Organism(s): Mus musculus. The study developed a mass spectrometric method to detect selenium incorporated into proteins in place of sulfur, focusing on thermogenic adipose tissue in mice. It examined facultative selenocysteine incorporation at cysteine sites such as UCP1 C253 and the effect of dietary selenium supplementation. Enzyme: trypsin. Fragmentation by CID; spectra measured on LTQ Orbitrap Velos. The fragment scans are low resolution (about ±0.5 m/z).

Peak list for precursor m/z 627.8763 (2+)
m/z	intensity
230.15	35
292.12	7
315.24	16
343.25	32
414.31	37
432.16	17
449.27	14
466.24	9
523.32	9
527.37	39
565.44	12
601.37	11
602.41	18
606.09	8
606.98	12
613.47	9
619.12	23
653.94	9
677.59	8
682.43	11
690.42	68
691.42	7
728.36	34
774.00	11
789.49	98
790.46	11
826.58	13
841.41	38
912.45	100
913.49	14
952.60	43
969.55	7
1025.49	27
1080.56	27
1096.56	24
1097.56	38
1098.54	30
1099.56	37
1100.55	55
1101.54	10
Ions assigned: 912.45 y7 | 789.49 b5 | 690.42 b4 | 952.60 b6 | 527.37 b3 | 841.41 y6 | 414.31 b2 | 728.36 y5 | 343.25 b1 | 1080.56 b7 | 619.12 parent-H2O^2+ | 315.24 a1 | 913.49 y7 13C | 449.27 y3-NH3 | 565.44 y4 | 790.46 b5 13C | 466.24 y3 | 691.42 b4 13C
Candidate sequences: {"[+229.1629]-LALYVYQR": "99%"}
PTMs: a TMT 6/10/11-plex tag on the N-terminus
Bonds covered: 7 of 7
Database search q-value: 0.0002
Protein's organism: Mus musculus
Stretches of unproven order: none